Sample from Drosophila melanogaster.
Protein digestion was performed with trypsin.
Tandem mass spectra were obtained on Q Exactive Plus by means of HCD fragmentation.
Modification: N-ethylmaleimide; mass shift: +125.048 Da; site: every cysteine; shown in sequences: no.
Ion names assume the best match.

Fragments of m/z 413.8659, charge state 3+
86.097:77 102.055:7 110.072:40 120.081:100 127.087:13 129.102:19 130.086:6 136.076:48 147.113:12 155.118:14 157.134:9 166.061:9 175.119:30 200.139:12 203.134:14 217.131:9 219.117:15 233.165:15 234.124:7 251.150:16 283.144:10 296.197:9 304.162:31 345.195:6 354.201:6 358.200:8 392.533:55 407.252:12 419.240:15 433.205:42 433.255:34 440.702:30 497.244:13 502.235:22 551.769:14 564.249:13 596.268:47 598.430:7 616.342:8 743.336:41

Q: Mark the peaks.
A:
175.12 → y_1+
304.16 → y_2+
433.21 → y_3+
596.27 → y_4+
743.34 → y_5+
440.70 → y_6++
296.20 → b_3-CH4SO+
433.26 → b_4-CH4SO+
219.12 → a_2+
392.53 → prec-CH4SO+++
251.15 → IH internal
86.10 → Imm-L/I
102.06 → Imm-E
110.07 → Imm-H
120.08 → Imm-F
136.08 → Imm-Y

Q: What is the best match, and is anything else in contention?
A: M[Oxidation]VIHFYEER
Estimated probability: 0.99

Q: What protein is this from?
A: Heterochromatin protein 1 (Su(var)205, P05205), residues 189 to 197.